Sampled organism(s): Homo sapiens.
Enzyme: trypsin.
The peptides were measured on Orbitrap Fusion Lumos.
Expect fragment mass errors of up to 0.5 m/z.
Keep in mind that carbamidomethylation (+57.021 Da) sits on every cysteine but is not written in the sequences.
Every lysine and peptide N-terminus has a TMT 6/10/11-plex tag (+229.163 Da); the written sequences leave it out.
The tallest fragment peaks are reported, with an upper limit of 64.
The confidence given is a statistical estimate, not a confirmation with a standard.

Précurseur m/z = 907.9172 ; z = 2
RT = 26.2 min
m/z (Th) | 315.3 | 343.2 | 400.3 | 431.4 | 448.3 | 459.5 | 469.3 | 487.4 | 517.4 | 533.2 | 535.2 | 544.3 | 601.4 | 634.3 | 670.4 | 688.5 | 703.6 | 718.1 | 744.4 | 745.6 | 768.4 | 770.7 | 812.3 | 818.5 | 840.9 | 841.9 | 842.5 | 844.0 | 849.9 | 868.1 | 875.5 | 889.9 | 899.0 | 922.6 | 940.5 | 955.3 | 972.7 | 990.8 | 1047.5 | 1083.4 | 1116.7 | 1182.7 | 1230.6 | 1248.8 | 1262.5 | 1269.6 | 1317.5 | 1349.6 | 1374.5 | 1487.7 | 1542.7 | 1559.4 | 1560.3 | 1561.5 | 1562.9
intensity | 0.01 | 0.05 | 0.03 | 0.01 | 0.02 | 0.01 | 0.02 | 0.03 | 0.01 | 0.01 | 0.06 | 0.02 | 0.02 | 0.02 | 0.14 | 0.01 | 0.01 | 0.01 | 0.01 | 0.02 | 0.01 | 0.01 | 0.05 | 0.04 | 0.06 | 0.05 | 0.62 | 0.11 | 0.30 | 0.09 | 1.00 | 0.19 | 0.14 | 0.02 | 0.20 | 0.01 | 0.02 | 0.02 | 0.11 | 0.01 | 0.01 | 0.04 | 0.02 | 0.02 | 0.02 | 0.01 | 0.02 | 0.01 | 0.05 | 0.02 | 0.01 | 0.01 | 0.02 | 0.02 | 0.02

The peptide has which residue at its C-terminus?
The residue is arginine (R).

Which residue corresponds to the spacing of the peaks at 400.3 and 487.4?
Measured gap 87.1 versus residue mass 87.0: a match to serine (S).

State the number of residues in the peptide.
Its length is 16 residues.

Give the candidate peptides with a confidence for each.
LGSGGS(ph)GDGPSVSWSR (99%)

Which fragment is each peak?
343.2 = b1; 400.3 = b2; 448.3 = y3; 469.3 = b3-H2O; 487.4 = b3; 535.2 = y4; 544.3 = b4; 601.4 = b5; 670.4 = b6-H3PO4; 768.4 = b6; 818.5 = y7; 842.5 = b8-H3PO4; 875.5 = y8; 899.0 = p-H2O++; 940.5 = b8; 1047.5 = y10; 1182.7 = b12-H3PO4; 1230.6 = y13-H3PO4; 1262.5 = b12-H2O; 1269.6 = b13-H3PO4; 1317.5 = y14-H3PO4; 1349.6 = b13-H2O; 1542.7 = b15-H3PO4